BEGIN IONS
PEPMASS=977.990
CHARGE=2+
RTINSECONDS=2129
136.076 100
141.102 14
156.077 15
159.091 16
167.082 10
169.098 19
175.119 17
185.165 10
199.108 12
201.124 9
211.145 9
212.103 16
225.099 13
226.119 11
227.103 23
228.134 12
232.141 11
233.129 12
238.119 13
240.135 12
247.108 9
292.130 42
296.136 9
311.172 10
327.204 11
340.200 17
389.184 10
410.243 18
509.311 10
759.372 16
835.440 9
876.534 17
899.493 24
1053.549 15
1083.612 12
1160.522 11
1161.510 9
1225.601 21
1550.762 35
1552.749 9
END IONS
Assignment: GAYLPEVGDFATAGAVNFR [0.90]
Calculated mass: 1953.9585 Da; Matched intensity: 38%; Bond coverage: 6 of 18; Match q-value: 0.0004; Protein: Putative TonB-dependent receptor (NITMOv2_0566, A0A0K2G8T2); Order not shown by the fragments: G1-Y3, P5-V7, G8-D9, F10-A11, T12-F18
Labelled peaks: 136.08 imm(Y), 175.12 y1, 228.13 int GAV, 292.13 b3, 835.44 y8, 1053.55 y10, 1225.60 y12, 1550.76 y15

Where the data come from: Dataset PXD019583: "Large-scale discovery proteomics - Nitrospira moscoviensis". The material is from Nitrospira moscoviensis. Sample conditions: strain: M-1; genome: NZ_CP011801.1; material: cells; medium: NOB mineral salts medium with nitrite; setting: membrane bioreactor, steady state; extract: membrane protein fraction (DDM solubilised). Proteins were proteolysed with trypsin. The data come from Q Exactive.